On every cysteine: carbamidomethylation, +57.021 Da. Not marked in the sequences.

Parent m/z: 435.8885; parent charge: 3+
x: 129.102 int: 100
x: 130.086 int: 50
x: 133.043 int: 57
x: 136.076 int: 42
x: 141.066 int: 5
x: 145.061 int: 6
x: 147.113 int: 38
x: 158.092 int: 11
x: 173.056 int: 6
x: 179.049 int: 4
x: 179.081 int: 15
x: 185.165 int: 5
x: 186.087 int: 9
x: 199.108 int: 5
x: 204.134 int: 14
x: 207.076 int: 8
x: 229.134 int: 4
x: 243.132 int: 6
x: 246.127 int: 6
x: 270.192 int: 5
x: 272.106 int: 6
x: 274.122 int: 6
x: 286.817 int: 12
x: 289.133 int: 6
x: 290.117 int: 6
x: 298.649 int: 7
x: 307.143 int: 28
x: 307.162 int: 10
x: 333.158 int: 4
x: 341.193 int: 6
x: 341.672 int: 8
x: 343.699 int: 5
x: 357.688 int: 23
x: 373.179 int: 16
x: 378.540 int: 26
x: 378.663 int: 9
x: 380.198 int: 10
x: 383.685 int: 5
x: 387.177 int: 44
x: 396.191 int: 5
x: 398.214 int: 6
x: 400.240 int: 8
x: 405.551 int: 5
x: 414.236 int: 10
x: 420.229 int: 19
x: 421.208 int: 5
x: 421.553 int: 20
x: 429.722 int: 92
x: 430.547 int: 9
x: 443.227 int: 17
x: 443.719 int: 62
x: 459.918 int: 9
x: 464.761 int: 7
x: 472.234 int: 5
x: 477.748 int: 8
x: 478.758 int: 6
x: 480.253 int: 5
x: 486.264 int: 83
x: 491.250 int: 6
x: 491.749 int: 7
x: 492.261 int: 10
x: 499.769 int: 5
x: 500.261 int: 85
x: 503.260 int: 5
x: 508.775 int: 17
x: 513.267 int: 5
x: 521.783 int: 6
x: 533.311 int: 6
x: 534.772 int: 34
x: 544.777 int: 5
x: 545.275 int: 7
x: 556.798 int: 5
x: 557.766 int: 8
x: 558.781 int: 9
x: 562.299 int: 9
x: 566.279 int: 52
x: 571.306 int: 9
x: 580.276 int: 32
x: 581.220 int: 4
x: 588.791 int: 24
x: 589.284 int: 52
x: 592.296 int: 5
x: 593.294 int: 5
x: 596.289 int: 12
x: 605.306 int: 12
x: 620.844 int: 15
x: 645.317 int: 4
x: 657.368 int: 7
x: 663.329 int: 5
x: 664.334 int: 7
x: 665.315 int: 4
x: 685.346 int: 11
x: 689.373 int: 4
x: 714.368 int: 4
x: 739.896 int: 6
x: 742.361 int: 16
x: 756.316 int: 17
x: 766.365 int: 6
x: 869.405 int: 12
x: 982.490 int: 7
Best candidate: (+43.01)-ERRQCILCK [high, 85%]
Modifications: carbamylation on the N-terminus
Intensity explained: 42%
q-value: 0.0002
Protein's organism: Trichoplusia ni
Precursor neutral mass: 1304.644 Da
Order not shown by the fragments: none
What each peak is: 129.10 y1-H2O, 130.09 y1-NH3, 133.04 Imm-C(cam), 145.06 a1, 147.11 y1, 173.06 b1, 243.13 b3++, 289.13 y2-H2O, 290.12 y2-NH3, 298.65 b4-NH3++, 307.14 y2, 307.16 b4++, 378.54 y8+++, 378.66 b5-NH3++, 387.18 b5++, 420.23 y3, 443.72 b6++, 491.75 b7-NH3++, 500.26 b7++, 533.31 y4, 580.28 b8++, 596.29 b4-NH3, 756.32 b5-NH3, 869.41 b6-NH3, 982.49 b7-NH3

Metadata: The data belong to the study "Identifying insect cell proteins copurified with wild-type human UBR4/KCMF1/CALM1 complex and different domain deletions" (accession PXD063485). Material from Trichoplusia ni was analysed. Recorded for this sample: strain: High Five cells; material: purified recombinant human UBR4/KCMF1/CALM1 complex with copurified insect proteins; extract: HisTrap affinity and size-exclusion purification. The digest was prepared with trypsin. The measurements used Orbitrap Exploris 480 as the mass spectrometer and HCD for fragmentation.